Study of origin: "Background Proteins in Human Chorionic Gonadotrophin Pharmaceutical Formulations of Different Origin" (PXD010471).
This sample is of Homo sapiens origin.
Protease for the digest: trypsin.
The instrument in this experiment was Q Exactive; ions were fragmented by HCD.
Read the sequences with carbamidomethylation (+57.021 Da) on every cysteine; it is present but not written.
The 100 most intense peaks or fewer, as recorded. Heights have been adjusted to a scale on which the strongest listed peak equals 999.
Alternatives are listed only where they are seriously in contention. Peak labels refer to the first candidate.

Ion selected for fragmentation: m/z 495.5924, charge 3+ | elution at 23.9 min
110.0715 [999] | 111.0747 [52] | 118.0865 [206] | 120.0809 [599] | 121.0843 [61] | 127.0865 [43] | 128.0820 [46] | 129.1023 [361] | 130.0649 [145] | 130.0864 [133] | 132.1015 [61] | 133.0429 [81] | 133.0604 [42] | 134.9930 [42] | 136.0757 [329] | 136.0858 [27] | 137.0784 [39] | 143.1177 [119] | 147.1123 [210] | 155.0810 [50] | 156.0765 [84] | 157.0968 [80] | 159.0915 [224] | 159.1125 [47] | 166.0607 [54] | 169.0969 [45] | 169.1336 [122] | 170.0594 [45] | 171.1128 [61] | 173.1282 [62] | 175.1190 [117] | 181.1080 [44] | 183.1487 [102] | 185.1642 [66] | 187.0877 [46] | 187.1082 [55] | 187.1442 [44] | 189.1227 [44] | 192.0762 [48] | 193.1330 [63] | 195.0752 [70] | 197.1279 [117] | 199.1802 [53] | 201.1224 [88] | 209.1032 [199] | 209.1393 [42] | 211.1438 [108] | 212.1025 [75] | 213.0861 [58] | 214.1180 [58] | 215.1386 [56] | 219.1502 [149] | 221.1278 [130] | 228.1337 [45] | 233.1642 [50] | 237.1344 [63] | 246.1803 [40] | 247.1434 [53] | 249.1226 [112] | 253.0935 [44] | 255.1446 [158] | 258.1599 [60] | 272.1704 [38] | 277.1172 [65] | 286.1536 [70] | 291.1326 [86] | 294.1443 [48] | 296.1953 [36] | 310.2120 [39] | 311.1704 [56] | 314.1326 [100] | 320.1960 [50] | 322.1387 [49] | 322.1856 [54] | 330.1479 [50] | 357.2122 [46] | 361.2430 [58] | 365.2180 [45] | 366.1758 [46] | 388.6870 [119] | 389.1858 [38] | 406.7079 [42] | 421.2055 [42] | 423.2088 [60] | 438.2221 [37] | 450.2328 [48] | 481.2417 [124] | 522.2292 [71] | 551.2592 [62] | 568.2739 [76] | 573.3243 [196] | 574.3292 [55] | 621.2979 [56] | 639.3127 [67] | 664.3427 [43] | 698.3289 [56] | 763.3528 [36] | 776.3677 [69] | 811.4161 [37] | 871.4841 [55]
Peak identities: 110.07 [immonium H], 111.07 [immonium H 13C], 118.09 [y1], 159.09 [immonium W], 195.08 [b2-NH3], 212.10 [b2], 237.13 [y2-H2O], 255.14 [y2], 310.21 [int PLV], 314.13 [int SPE], 366.18 [y3-H2O], 388.69 [y7++], 389.19 [y7++ 13C], 438.22 [y8++], 481.24 [y4], 568.27 [y5], 621.30 [y6-H2O], 639.31 [y6], 776.37 [y7]
Matches:
1) NPLVWVHASPEHV (prob. 99%)
Modifications: none; Calculated monoisotopic mass: 1483.7572 Da; Precursor mass error: -1.2 ppm; Cleavages seen: 8 of 12; Protein's organism: Homo sapiens; Measured neutral mass: 1483.755 Da